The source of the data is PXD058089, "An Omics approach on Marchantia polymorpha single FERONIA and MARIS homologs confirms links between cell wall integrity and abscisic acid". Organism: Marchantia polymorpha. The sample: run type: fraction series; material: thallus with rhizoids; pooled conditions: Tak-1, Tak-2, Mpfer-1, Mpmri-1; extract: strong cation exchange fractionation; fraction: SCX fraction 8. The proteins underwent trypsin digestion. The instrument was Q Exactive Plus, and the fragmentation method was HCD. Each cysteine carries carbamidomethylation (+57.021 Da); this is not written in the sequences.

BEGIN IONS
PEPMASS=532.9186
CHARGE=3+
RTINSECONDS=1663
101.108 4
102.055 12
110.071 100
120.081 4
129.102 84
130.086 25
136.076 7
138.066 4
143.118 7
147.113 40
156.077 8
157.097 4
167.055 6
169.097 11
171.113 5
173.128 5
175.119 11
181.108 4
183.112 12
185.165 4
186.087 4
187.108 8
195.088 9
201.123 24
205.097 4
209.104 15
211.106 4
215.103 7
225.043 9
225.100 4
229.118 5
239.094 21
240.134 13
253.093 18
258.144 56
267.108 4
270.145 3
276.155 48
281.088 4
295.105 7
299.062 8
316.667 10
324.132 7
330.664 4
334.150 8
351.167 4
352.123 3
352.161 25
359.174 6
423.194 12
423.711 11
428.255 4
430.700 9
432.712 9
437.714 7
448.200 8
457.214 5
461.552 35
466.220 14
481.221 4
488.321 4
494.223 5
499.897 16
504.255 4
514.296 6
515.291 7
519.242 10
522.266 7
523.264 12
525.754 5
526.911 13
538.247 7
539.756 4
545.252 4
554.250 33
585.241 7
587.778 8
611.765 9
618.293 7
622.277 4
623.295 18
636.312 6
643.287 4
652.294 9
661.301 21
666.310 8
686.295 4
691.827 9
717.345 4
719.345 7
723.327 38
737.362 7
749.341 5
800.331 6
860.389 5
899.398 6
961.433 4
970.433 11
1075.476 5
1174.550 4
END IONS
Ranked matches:
* VDHAVNTHGFAGDEK: 99%
Chemical formula: C68H101N21O24 | Error: +0.7 ppm | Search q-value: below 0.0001 | Measured neutral mass: 1595.734 Da
Ions assigned:
147.113,y1+ +K
276.155,y2+ +E
448.200,y4+ +GD
519.242,y5+ +A
666.310,y6+ +F
723.327,y7+ +G
860.389,y8+ +H
430.700,y8++
961.433,y9+ +T
481.221,y9++
1075.476,y10+ +N
538.247,y10++
1174.550,y11+ +V
587.778,y11++
623.295,y12++ +A
691.827,y13++ +H
461.552,y13+++
749.341,y14++ +D
499.897,y14+++
215.103,b2+ +VD
352.161,b3+ +H
423.194,b4+ +A
522.266,b5+ +V
636.312,b6+ +N
737.362,b7+ +T
437.714,b8++ +H
466.220,b9++ +G
539.756,b10++ +F
661.301,b13++ +AGD
129.102,y1-H2O+
130.086,y1-NH3+
258.144,y2-H2O+
334.150,b3-H2O+
504.255,b5-H2O+
618.293,b6-H2O+
719.345,b7-H2O+
457.214,b9-H2O++
652.294,b13-H2O++
187.108,a2+
526.911,precursor-H2O+++
143.118,internal AV-CO
171.113,internal AV
181.108,internal HA-CO
195.088,internal HG
205.097,internal GF
209.104,internal HA
225.100,internal DH-CO
253.093,internal DH
324.132,internal DHA
101.108,imm. K
102.055,imm. E
110.071,imm. H
120.081,imm. F